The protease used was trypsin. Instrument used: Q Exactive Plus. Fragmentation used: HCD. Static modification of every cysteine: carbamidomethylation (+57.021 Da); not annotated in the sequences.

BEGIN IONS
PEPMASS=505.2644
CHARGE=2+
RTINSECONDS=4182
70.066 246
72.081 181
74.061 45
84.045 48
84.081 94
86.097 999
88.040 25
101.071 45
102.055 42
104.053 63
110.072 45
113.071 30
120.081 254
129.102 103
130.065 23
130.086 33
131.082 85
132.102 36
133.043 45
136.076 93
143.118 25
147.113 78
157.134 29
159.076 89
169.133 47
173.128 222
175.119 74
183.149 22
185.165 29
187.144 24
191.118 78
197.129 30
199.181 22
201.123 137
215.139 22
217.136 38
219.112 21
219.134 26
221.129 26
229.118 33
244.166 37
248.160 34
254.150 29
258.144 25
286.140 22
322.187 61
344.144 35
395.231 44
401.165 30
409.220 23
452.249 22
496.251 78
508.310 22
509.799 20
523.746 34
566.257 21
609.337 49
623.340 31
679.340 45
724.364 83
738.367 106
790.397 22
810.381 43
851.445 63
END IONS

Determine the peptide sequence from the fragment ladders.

Taking the precursor at m/z 505.2644 with its charge of 2+, we get a neutral mass of 1008.514 Da.

From a start of water plus a proton (19.018), the y ions read from the C-terminal end:
y1 147.113: +128.095 = K
y2 248.160: +101.047 = T
y3 395.231: +147.071 = F
y4 508.310: +113.079 = L/I
y5 623.340: +115.030 = D
y6 738.367: +115.027 = D
y7 851.445: +113.078 = L/I
Subtracting the last y ion from MH+: 158.08 = a gap that may be A + S, or G + T (this step gives no order)

Combined: [158.08]LDDLFTK. These steps give only the mass of each gap. Any L could be I.

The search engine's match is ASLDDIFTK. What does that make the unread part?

The gap of 158.08 is AS, calculated 158.069.
The peptide's calculated mass is 1008.513 Da.

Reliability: 99%
Fragment ions: 74.061 [imm(T)] | 84.081 [imm(K-NH3)] | 86.097 [imm(L/I)] | 88.040 [imm(D)] | 120.081 [imm(F)] | 129.102 [y1-H2O] | 130.086 [y1-NH3] | 131.082 [a2] | 147.113 [y1] | 159.076 [b2] | 173.128 [int(SL-CO)] | 201.123 [int(SL)] | 229.118 [int(LD)] | 244.166 [a3] | 248.160 [y2] | 254.150 [b3-H2O] | 344.144 [int(LDD)] | 395.231 [y3] | 508.310 [y4] | 623.340 [y5] | 738.367 [y6] | 851.445 [y7]